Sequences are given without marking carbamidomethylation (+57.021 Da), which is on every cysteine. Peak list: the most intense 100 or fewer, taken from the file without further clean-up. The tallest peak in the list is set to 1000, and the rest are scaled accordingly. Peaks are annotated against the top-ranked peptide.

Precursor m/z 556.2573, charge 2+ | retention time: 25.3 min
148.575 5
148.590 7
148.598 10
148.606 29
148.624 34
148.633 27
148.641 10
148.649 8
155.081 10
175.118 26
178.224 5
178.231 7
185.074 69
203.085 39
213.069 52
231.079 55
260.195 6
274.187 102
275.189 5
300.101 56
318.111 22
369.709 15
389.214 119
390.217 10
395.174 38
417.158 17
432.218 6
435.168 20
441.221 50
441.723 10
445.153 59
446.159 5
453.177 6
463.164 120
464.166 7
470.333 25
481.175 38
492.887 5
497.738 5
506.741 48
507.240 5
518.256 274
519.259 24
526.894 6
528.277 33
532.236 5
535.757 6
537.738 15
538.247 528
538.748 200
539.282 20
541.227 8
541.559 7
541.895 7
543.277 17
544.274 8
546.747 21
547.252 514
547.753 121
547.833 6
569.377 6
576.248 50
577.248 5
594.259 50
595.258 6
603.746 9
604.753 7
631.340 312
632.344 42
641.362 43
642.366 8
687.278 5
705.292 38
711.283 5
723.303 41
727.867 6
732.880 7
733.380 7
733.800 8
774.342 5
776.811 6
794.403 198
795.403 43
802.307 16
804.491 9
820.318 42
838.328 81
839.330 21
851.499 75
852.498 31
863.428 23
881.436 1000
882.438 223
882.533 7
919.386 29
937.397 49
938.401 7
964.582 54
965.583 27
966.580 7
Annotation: 175.12 y1+, 274.19 y2+, 389.21 y3+, 518.26 y4+, 631.34 y5+, 794.40 y6+, 881.44 y7+, 441.22 y7++, 231.08 b2+, 318.11 b3+, 481.18 b4+, 594.26 b5+, 723.30 b6+, 838.33 b7+, 937.40 b8+, 863.43 y7-H2O+, 432.22 y7-H2O++, 213.07 b2-H2O+, 300.10 b3-H2O+, 463.16 b4-H2O+, 576.25 b5-H2O+, 705.29 b6-H2O+, 820.32 b7-H2O+, 919.39 b8-H2O+, 203.09 a2+, 453.18 a4+, 547.25 prec-H2O++, 275.19 y2+ isotope, 390.22 y3+ isotope, 441.72 y7++ isotope, 464.17 b4-H2O+ isotope, 519.26 y4+ isotope, 547.75 prec-H2O++ isotope, 577.25 b5-H2O+ isotope, 595.26 b5+ isotope, 632.34 y5+ isotope, 795.40 y6+ isotope, 839.33 b7+ isotope, 882.44 y7+ isotope, 938.40 b8+ isotope
Best candidate: [+26.0157]-GM[+15.9949]SYLEDVR
Est. probability: 80%
Alternative assignments: none of these, probability 20%

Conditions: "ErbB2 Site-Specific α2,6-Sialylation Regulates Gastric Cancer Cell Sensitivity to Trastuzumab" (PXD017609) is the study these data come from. Origin (species): Homo sapiens. Experimental condition: material: ErbB2 immunoprecipitate, gel band. The digesting enzyme was trypsin. MS instrument: Orbitrap Fusion | fragmentation: CID.